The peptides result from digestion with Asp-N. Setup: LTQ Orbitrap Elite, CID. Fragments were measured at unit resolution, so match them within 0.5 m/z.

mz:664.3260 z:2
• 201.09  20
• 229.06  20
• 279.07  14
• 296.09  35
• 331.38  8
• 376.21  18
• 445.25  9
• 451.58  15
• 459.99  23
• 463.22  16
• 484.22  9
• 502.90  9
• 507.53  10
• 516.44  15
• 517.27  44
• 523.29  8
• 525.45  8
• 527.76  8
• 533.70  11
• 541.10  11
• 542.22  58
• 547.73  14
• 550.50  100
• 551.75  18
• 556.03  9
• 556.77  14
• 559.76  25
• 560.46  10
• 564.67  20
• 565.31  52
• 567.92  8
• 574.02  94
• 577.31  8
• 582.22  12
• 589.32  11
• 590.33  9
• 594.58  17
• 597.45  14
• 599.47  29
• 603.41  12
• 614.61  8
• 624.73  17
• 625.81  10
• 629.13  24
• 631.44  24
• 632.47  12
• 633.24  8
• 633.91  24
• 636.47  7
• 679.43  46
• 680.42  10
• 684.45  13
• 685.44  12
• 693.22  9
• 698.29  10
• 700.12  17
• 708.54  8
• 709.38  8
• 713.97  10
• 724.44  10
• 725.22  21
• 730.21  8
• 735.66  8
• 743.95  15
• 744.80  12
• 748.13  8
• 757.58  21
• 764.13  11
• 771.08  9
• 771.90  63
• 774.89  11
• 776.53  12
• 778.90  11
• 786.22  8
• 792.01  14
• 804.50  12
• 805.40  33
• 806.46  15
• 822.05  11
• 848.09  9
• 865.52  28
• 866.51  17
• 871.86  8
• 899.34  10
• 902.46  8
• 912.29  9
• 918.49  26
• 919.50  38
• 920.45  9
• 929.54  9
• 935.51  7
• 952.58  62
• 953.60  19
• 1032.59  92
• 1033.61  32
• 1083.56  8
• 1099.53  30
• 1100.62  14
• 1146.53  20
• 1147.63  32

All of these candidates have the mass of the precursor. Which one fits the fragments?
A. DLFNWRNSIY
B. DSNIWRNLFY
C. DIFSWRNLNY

Result: C, DIFSWRNLNY.

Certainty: 0.99
Interpreted peaks: 201.09 is a2, 229.06 is b2, 296.09 is y2, 376.21 is b3, 445.25 is b4-H2O, 463.22 is b4, 523.29 is y4, 550.50 is y8^2+, 574.02 is b9^2+, 679.43 is y5, 680.42 is y5 M+1, 805.40 is b6, 806.46 is b6 M+1, 865.52 is y6, 866.51 is y6 M+1, 902.46 is b7-NH3, 919.50 is b7, 920.45 is b7 M+1, 935.51 is y7-NH3, 952.58 is y7, 953.60 is y7 M+1, 1032.59 is b8, 1033.61 is b8 M+1, 1099.53 is y8, 1100.62 is y8 M+1, 1146.53 is b9